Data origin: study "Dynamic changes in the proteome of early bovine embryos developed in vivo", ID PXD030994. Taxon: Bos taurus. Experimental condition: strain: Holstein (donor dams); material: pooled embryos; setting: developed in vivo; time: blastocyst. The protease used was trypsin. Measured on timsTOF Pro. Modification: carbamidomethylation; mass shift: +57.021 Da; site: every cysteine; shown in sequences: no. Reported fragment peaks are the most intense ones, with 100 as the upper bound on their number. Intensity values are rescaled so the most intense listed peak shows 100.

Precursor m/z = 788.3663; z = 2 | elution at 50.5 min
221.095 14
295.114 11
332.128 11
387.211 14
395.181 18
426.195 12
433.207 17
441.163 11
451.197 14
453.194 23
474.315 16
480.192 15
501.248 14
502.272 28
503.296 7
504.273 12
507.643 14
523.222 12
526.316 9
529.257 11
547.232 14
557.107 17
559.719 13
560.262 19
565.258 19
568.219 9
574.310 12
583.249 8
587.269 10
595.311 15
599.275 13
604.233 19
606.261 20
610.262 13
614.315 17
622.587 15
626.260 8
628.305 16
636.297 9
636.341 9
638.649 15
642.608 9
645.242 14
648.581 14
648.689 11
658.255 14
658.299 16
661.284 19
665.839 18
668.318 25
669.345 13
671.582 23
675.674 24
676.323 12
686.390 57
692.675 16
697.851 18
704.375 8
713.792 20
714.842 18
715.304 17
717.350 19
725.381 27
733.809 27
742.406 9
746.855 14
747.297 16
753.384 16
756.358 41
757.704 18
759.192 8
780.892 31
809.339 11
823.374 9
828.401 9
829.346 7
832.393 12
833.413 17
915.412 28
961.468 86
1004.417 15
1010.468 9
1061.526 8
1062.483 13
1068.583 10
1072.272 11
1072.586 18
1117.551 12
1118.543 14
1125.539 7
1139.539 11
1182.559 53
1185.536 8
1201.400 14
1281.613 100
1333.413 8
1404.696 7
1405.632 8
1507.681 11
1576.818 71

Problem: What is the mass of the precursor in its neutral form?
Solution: With 1.00728 as the proton mass, (m/z − 1.00728) × 2 = 1574.718 Da.

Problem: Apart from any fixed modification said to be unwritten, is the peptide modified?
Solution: Yes (oxidation on M2 and oxidation on M7).

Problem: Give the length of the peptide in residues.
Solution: Peptide length = 13 residues.

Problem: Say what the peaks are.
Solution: [(502.272, "y4"), (686.390, "y6"), (1125.539, "y9"), (1182.559, "y10"), (1281.613, "y11"), (714.842, "y12++"), (295.114, "b2"), (451.197, "b4"), (1010.468, "b9-CH4SO")]

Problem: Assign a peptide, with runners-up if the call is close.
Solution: FM[+15.9949]VGYEM[+15.9949]LAQAQR
Certainty: very high

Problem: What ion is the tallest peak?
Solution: That peak, m/z 1281.613, is y11: the last 11 residues (VGYEMLAQAQR), charge 1+.

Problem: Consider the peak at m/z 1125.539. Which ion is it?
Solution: m/z 1125.539: y9, the last 9 residues (YEMLAQAQR), charge 1+.

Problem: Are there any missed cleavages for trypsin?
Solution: No site was missed.